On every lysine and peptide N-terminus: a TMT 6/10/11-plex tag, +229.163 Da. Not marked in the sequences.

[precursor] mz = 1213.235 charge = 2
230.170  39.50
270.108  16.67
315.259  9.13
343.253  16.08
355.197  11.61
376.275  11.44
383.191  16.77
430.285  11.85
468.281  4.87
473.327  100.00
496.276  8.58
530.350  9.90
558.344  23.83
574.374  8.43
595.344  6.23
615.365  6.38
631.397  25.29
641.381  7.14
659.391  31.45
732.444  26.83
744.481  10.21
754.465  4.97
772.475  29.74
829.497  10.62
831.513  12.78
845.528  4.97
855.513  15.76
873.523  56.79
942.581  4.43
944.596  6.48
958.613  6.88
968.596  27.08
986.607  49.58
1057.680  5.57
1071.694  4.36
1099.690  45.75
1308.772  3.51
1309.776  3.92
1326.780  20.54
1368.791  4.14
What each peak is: 376.275 y1; 473.327 y2; 574.374 y3; 631.397 y4; 732.444 y5; 831.513 y6; 944.596 y7; 1057.680 y8; 615.365 y10^2; 1326.780 y11; 343.253 b1; 430.285 b2; 558.344 b3; 659.391 b4; 772.475 b5; 873.523 b6; 986.607 b7; 1099.690 b8; 1368.791 b11; 1308.772 y11-H2O; 641.381 b4-H2O; 754.465 b5-H2O; 855.513 b6-H2O; 968.596 b7-H2O; 315.259 a1; 530.350 a3; 744.481 a5; 845.528 a6; 958.613 a7; 1071.694 a8; 270.108 internal PGD; 383.191 internal LPGD; 496.276 internal PGDII; 595.344 internal PGDIIV; 230.170 cleaved tag; 1309.776 y11-H2O M+1
Peptide matches:
1. LSQTITLLPGDIIVTGTPK (prob. 0.99)
Modified residues: only the fixed ones; Matched intensity: 96%; Cleavages seen: 17 of 18; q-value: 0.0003; Order not shown by the fragments: G10-D11

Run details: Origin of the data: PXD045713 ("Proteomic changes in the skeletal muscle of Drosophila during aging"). Biological source: Drosophila melanogaster. The peptides come from proteins digested with trypsin. MS/MS on Orbitrap Fusion, fragmentation by HCD.